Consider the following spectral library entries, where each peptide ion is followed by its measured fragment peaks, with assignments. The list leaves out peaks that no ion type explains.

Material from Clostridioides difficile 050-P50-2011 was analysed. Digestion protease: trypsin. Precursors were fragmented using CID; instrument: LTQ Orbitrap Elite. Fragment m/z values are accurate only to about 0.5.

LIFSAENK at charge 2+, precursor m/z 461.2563
199.1 21 a(2)
227.1 23 b(2)
261.2 2 y(2)
348.3 5 y(6)^2
374.3 4 b(3)
375.4 1 b(3) iso1
390.3 2 y(3)
433.4 3 a(4)
443.4 14 b(4)-18
452.5 12 p-18^2
548.3 8 y(5)
549.4 2 y(5) iso1
695.4 100 y(6)
696.4 25 y(6) iso1
Match confidence: 99%

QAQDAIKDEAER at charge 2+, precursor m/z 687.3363
426.3 2 b(4)-17
504.3 3 y(4)
619.4 5 y(5)
678.6 100 p-18^2
747.5 3 y(6)
860.6 2 y(7)
931.7 5 y(8)
932.6 2 y(8) iso1
Match confidence: 99%